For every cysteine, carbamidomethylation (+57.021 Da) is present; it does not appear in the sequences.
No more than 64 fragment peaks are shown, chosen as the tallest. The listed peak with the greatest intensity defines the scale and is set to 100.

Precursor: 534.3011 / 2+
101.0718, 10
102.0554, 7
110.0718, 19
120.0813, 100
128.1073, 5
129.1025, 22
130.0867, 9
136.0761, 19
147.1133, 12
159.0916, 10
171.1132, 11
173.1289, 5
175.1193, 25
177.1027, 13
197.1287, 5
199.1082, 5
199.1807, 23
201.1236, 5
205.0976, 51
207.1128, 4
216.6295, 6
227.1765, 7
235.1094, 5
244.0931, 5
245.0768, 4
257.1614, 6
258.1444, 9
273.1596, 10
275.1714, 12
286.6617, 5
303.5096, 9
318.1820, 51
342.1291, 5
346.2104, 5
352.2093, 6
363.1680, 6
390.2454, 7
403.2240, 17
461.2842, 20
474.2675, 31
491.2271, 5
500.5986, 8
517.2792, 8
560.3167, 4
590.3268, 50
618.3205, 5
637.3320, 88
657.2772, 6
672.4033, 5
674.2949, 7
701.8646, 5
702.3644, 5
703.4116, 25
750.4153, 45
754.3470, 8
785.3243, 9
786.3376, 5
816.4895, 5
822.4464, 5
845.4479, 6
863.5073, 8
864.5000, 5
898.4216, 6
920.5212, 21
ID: FGLIYAGAQK
Assignment confidence: 0.99
Modified residues: none; Calculated monoisotopic mass: 1066.5811 Da; Error: +6.1 ppm; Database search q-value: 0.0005; Neutral mass: 1066.588 Da; Order not shown by the fragments: A6-G7
What each peak is: 120.0813 -> F immonium | 637.3320 -> y(6) | 318.1820 -> b(3) | 205.0976 -> b(2) | 750.4153 -> y(7) | 474.2675 -> y(5) | 199.1807 -> internal LI-28 | 129.1025 -> y(1)-18 | 920.5212 -> y(9) | 136.0761 -> Y immonium | 177.1027 -> a(2) | 275.1714 -> y(2) | 147.1133 -> y(1) | 171.1132 -> internal GL | 101.0718 -> Q immonium | 130.0867 -> y(1)-17 | 258.1444 -> y(2)-17 | 863.5073 -> y(8) | 227.1765 -> internal LI | 257.1614 -> y(2)-18 | 363.1680 -> internal YAGA | 346.2104 -> y(3) | 235.1094 -> internal YA | 207.1128 -> internal YA-28

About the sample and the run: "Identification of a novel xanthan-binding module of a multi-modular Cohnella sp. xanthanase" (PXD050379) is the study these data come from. The analysed material came from Cohnella sp. Recorded for this sample: strain: 56 VKM B-36720; genome: JAZDQE000000000; material: culture supernatant (secretome); extract: in-gel tryptic digest. Proteolysis was carried out with trypsin. The fragmentation method was HCD, and the measurements were made on Q Exactive HF.